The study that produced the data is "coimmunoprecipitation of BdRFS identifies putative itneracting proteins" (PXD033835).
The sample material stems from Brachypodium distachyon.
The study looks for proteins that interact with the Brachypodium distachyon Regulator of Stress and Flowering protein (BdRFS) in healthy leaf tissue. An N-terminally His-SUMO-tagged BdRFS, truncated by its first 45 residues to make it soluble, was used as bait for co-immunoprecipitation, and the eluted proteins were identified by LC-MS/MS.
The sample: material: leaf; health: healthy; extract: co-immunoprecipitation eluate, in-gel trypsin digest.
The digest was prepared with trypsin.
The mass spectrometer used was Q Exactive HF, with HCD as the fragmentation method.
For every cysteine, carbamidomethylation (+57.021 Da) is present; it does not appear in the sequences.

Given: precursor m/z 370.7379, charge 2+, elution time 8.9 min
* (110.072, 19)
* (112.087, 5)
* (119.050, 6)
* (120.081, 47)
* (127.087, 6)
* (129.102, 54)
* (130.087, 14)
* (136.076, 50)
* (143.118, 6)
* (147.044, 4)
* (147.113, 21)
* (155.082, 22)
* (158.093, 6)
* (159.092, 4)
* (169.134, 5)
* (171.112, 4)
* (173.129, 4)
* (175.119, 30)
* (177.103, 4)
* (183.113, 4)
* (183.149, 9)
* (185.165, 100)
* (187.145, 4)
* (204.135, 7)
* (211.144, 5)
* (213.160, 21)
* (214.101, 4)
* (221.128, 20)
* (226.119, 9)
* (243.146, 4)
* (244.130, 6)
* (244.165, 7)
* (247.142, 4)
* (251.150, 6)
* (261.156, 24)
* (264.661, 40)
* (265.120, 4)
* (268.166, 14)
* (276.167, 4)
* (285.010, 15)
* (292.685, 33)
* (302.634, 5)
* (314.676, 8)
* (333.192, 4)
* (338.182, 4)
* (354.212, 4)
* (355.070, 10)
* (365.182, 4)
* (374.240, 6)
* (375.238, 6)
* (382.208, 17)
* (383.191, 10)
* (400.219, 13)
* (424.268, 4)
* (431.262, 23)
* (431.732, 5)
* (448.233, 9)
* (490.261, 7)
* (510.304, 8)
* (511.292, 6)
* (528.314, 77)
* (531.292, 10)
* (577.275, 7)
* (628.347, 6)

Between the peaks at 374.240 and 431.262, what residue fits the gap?
Spacing 57.022 -> glycine (G), residue mass 57.021.

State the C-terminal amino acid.
Lysine, K.

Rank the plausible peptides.
VLPGLNK (near certain)

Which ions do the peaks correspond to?
129.102 y1-18, 130.087 y1-17, 147.113 y1, 185.165 a2, 213.160 b2, 243.146 y2-18, 244.130 y2-17, 261.156 y2, 264.661 y5^2, 268.166 int. LPG, 374.240 y3, 382.208 int. PGLN, 431.262 y4, 511.292 y5-17, 528.314 y5

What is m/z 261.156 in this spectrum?
The ion y2 gives the peak at m/z 261.156; it corresponds to the last 2 residues (NK), charge 1+.

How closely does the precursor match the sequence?
Computed m/z 370.7369, giving +2.7 ppm error.

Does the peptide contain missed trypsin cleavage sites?
The peptide contains none.